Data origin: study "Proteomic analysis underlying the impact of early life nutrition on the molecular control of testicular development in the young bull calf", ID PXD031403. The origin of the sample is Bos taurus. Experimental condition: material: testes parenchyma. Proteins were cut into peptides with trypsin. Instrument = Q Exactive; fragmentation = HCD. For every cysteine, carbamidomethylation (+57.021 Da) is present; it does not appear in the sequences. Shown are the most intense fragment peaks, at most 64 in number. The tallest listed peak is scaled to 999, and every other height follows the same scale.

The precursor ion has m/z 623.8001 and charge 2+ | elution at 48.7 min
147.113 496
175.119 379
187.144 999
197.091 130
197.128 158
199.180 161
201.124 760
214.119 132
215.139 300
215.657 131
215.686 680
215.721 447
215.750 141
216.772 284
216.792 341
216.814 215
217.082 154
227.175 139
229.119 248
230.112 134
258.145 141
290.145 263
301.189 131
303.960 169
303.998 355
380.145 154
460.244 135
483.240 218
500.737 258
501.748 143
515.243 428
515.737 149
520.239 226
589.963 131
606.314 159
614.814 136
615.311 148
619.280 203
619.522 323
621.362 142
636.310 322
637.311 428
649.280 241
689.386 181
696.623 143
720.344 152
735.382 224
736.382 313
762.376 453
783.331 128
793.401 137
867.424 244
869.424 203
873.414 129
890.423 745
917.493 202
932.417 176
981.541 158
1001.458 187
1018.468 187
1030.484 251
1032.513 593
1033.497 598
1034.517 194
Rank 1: DLQGALEESER
Estimated confidence: 99%
Mods: none; Calculated monoisotopic mass: 1245.5837 Da; Precursor error: +1.6 ppm; Explained intensity: 18%; Taxon: Bos taurus; Measured neutral mass: 1245.586 Da; Stretches of unproven order: D1-L2, G4-L6, E8-E10
Ions assigned: 175.119: y1; 201.124: a2; 229.119: b2; 500.737: y9-H2O^2+; 520.239: y4; 649.280: y5; 890.423: y8; 1001.458: y9-NH3